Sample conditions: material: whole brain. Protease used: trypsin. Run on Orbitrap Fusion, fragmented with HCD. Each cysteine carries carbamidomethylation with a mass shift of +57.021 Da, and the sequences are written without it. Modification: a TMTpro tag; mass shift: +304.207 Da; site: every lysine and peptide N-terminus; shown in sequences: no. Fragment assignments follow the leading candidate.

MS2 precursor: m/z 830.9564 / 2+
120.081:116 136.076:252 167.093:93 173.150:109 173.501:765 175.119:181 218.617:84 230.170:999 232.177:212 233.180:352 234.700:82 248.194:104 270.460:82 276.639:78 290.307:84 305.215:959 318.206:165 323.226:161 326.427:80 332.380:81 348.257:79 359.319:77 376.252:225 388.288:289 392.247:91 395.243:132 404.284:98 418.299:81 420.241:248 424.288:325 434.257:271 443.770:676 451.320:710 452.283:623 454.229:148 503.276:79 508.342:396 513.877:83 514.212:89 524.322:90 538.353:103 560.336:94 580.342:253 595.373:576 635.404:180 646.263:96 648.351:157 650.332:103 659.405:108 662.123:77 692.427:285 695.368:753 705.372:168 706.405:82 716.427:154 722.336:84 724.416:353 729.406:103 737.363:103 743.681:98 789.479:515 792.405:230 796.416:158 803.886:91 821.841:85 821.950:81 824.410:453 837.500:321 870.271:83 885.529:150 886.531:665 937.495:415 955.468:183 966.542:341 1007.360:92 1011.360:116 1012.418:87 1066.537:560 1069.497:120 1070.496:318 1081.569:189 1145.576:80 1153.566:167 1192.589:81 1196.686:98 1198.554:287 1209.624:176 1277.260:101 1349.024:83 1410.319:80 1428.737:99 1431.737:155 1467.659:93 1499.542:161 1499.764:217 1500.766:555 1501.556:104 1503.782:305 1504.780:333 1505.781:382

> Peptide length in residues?
9 amino acid residues.

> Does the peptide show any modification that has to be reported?
No, nothing to report.

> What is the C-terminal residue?
K, lysine.

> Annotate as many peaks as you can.
immonium F (120.081) | intact tag (305.215) | a1 (424.288) | y1 (451.320) | b1 (452.283) | y2 (508.342) | b2 (580.342) | y3 (595.373) | b3 (695.368) | y4-H2O (706.405) | y4 (724.416) | a4 (796.416) | parent-H2O++ (821.950) | b4 (824.410) | y5 (837.500) | b5 (937.495) | y6 (966.542) | b6 (1066.537) | y7 (1081.569) | b7 (1153.566) | b8-H2O (1192.589) | y8 (1209.624)

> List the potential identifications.
  FQDELESGK [99%]